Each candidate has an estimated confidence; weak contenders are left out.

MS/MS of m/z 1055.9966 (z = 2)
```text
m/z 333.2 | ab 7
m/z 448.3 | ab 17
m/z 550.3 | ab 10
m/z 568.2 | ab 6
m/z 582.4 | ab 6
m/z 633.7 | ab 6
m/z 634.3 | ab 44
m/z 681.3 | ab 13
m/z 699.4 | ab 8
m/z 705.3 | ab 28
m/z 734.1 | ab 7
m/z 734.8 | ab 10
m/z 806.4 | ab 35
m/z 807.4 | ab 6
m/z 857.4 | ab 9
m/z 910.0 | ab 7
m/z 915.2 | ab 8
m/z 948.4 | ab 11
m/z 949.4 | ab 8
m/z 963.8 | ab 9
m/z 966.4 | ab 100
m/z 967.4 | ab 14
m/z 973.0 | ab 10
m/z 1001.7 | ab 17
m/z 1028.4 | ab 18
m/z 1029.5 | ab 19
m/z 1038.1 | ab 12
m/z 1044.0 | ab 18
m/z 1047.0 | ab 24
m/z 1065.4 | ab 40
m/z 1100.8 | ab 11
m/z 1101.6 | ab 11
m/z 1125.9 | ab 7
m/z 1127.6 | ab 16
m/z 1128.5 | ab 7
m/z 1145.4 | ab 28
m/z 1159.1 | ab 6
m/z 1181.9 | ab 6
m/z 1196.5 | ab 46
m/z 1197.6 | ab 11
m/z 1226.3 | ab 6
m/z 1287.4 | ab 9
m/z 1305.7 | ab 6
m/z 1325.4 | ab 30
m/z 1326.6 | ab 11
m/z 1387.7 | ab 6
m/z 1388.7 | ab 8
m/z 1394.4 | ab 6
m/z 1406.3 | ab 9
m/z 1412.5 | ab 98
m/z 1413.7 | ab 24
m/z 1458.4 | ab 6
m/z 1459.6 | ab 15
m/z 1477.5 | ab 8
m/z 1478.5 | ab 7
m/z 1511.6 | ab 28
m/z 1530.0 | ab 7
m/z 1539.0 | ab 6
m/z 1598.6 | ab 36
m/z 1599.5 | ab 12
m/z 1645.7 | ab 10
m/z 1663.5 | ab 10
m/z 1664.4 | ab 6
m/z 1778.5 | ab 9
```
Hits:
1) IAASGLSVSEMVC[Carbamidomethyl]TAWDSAR - 0.99
PTMs: carbamidomethylation on C13 | Theoretical neutral mass: 2109.9823 Da | Error: -1.7 ppm | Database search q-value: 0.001 | Protein: Catalase-peroxidase (katG, B1XK45) | Protein positions: 457-476 | Observed mass: 2109.979 Da | Residues the ladder does not order: I1-A2, A3-L6, S18-R20
Labelled peaks:
y_3	333.2
y_4	448.3
b_7-H2O	582.4
y_5	634.3
b_8-H2O	681.3
b_8	699.4
y_6	705.3
y_7	806.4
y_7 isotope	807.4
b_10	915.2
y_8-H2O	948.4
y_18^2+	963.8
y_8	966.4
y_8 isotope	967.4
b_11-H2O	1028.4
prec-H2O^2+	1047.0
y_9	1065.4
b_12-H2O	1127.6
b_12-H2O isotope	1128.5
b_12	1145.4
y_10	1196.5
y_10 isotope	1197.6
b_13-H2O	1287.4
b_13	1305.7
y_11	1325.4
y_11 isotope	1326.6
b_14-H2O	1388.7
y_12-H2O	1394.4
y_12	1412.5
y_12 isotope	1413.7
b_15-H2O	1459.6
b_15	1477.5
b_15 isotope	1478.5
y_13	1511.6
y_14	1598.6
y_14 isotope	1599.5
b_16-H2O	1645.7
b_17	1778.5

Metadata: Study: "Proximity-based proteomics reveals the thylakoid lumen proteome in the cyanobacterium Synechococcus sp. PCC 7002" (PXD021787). Species listed for the study: Synechococcus sp. and Picosynechococcus sp. PCC 7002. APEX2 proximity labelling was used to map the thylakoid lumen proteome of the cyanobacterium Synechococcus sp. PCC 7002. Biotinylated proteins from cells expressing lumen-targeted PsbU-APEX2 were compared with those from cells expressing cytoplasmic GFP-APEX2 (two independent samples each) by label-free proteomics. Conditions of this sample: strain: PCC 7002; material: cells; medium: A+ medium, 37 °C, continuous light; treatment: biotin-phenol 2.5 mM 30 min then H2O2 10 mM 1 min (APEX2 labelling); extract: streptavidin enrichment of biotinylated proteins, on-bead trypsin digest. enzyme=trypsin. Instrument = Q Exactive HF-X. Fragment masses are of low resolution, good to about 0.5 m/z.